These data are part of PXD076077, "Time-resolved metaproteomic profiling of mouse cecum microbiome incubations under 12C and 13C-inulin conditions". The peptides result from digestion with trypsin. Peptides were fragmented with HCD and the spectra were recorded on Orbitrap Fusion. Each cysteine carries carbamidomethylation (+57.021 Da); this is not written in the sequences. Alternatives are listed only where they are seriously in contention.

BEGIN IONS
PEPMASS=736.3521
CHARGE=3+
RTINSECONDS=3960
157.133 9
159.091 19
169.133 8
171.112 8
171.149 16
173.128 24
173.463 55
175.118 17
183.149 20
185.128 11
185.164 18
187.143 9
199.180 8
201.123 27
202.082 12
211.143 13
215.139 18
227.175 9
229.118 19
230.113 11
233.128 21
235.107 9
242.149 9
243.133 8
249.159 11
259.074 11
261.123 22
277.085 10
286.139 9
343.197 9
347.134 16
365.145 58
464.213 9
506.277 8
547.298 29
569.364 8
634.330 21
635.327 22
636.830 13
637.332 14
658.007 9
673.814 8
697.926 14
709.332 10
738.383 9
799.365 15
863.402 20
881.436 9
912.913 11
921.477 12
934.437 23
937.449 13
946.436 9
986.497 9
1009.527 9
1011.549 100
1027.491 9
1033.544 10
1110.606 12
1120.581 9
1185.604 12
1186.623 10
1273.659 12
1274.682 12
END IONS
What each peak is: 175.118 y1+ | 201.123 a2+ | 229.118 b2+ | 547.298 y5+ | 634.330 y6+ | 863.402 y8+ | 934.437 y9+
Putative IDs:
#1 IDPPTLQM(+15.99)DFVANDSPFAGR [0.90]
Monoisotopic mass: 2206.0365 Da
Precursor error: -0.9 ppm
Cleavages seen: 6 of 19
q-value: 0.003
Neutral mass: 2206.034 Da
Stretches of unproven order: I1-D2, P3-V11, N13-D14, P16-G19